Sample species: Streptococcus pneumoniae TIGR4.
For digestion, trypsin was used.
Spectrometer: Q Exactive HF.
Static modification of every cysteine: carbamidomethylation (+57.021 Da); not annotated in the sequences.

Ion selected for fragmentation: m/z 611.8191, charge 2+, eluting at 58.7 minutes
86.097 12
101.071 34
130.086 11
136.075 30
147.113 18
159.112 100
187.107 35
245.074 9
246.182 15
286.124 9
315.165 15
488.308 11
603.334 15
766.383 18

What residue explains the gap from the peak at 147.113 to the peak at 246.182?
Subtraction gives 99.069, which matches the residue mass of valine (V) (99.068).

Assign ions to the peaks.
  86.10 imm L/I
  101.07 imm Q
  130.09 y1-NH3
  136.08 imm Y
  147.11 y1
  159.11 a2
  187.11 b2
  245.07 internal-DE
  246.18 y2
  315.17 b3
  488.31 y4
  603.33 y5

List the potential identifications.
SVQAAYDELVK
Confidence: 99%

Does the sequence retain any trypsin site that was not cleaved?
No missed cleavages.

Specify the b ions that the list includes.
b2 and b3.

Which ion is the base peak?
The ion a2 gives the peak at m/z 159.112; it corresponds to the first 2 residues (SV), charge 1+, minus CO.